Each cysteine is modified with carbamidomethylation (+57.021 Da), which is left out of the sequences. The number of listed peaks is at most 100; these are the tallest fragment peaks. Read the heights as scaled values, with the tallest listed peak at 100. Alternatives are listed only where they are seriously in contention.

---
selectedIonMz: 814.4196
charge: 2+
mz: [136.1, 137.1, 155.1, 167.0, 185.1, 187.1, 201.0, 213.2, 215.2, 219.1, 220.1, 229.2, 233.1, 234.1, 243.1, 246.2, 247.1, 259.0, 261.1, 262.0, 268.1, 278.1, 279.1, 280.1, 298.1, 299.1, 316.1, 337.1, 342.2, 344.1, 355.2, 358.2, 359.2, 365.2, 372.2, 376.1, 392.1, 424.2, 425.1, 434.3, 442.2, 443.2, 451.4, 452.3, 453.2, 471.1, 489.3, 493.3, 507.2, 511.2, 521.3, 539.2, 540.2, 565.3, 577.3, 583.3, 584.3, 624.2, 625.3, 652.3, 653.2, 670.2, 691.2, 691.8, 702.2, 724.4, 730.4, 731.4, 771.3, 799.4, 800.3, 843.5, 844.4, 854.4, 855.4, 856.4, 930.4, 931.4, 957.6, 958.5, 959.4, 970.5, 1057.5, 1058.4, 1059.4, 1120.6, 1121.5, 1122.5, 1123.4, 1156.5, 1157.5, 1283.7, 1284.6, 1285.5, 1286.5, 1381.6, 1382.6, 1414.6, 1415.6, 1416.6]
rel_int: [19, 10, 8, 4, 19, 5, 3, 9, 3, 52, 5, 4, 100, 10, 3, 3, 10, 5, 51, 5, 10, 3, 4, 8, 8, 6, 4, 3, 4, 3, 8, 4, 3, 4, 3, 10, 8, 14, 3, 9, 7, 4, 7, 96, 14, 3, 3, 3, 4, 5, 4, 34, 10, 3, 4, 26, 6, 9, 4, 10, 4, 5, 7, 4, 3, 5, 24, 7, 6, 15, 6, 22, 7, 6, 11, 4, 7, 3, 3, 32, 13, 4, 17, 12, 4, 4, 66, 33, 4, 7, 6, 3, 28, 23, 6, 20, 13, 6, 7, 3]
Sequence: FVPYYDLFMPSLK(+8)
Match probability: 75%
Lower-ranked matches: FVPYYDIFMPSLK(+8) (prob. 25%)
Leucine and isoleucine cannot be told apart here.
Peak identities for the leading candidate: 136.1 is imm Y, 155.1 is y1, 219.1 is a2, 229.2 is b2-H2O, 247.1 is b2, 268.1 is y2, 316.1 is a3, 337.1 is y3-H2O, 344.1 is b3, 355.2 is y3, 434.3 is y4-H2O, 452.3 is y4, 453.2 is y4 M+1, 489.3 is b4-H2O, 507.2 is b4, 565.3 is y5-H2O, 583.3 is y5, 584.3 is y5 M+1, 652.3 is b5-H2O, 670.2 is b5, 730.4 is y6, 731.4 is y6 M+1, 843.5 is y7, 844.4 is y7 M+1, 958.5 is y8, 959.4 is y8 M+1, 1121.5 is y9, 1122.5 is y9 M+1, 1284.6 is y10, 1285.5 is y10 M+1, 1381.6 is y11, 1382.6 is y11 M+1

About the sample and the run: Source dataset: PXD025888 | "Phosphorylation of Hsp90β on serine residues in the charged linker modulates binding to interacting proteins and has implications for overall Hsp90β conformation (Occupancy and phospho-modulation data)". Organism: Homo sapiens. These spectra were measured on Orbitrap Fusion. MS2 resolution: low (0.5 m/z tolerance).